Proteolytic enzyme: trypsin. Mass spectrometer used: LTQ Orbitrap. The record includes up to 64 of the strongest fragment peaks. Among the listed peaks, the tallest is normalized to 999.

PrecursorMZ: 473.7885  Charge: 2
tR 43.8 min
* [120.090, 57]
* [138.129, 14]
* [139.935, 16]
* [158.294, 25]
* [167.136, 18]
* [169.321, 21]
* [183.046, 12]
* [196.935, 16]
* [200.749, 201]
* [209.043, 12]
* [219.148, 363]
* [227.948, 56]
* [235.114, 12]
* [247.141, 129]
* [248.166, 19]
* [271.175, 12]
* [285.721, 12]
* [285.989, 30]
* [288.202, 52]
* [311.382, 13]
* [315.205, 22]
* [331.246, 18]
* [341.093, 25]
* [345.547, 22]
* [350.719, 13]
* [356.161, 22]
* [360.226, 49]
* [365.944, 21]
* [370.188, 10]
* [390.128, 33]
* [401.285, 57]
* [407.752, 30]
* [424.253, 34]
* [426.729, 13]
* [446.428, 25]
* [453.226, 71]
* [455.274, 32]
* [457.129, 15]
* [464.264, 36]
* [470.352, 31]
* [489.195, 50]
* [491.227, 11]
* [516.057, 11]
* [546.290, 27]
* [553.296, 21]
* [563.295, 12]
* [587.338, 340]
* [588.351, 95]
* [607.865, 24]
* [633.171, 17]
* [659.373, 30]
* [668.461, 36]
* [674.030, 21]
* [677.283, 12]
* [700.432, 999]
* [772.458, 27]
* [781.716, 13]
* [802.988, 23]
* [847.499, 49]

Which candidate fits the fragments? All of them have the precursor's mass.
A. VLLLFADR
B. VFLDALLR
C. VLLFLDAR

B - VFLDALLR. Matches among the b and y ions: 3 for A, 11 for B and 3 for C.

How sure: 98%
Ions assigned:
a(2)	219.148
b(2)	247.141
y(2)-NH3	271.175
y(2)	288.202
y(6)(2+)	350.719
b(3)	360.226
y(3)	401.285
y(7)(2+)	424.253
b(5)	546.290
b(6)	659.373
y(6)	700.432
b(7)	772.458
y(7)	847.499